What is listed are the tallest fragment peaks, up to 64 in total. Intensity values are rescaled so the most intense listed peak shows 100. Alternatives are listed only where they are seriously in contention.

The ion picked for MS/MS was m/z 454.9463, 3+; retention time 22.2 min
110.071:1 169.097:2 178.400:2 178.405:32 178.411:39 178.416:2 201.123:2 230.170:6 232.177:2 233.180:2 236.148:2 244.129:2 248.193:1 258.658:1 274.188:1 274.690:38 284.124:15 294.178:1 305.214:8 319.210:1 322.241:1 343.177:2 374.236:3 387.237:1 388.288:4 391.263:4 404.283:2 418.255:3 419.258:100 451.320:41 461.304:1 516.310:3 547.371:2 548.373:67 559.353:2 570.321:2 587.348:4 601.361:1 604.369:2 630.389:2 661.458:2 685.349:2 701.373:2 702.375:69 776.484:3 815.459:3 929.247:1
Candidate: [TMTpro]-NPADLPK[TMTpro]
Reliability: 0.99
Modified residues: a TMTpro tag on the N-terminus and a TMTpro tag on K7 | Chemical formula: C49[13C]14H105N11[15N]4O17 | Error: +0.5 ppm | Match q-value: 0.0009 | Taxon: Homo sapiens
Peak labels:
m/z 169.10: internal PA
m/z 274.69: y2++
m/z 284.12: internal PAD
m/z 305.21: cleaved tag
m/z 391.26: a1+
m/z 419.26: b1+
m/z 451.32: y1+
m/z 516.31: b2+
m/z 548.37: y2+
m/z 559.35: a3+
m/z 570.32: b3-NH3+
m/z 587.35: b3+
m/z 661.46: y3+
m/z 685.35: b4-NH3+
m/z 702.38: b4+
m/z 776.48: y4+
m/z 815.46: b5+

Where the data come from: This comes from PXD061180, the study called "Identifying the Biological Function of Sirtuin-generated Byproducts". Sample: Homo sapiens. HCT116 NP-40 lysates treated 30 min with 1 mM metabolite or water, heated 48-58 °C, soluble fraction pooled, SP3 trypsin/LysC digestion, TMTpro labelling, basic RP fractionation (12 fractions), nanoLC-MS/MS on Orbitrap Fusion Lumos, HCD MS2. Experimental condition: strain: HCT116; material: cell lysate; extract: soluble fraction after 48-58 °C heat gradient; multiplexed treatments: water control, O-acetyl-ADP-ribose, ADP-ribose, nicotinamide, NAD, AMP (1 mM each). Protease: trypsin. Spectra from Orbitrap Fusion Lumos, fragmentation method HCD.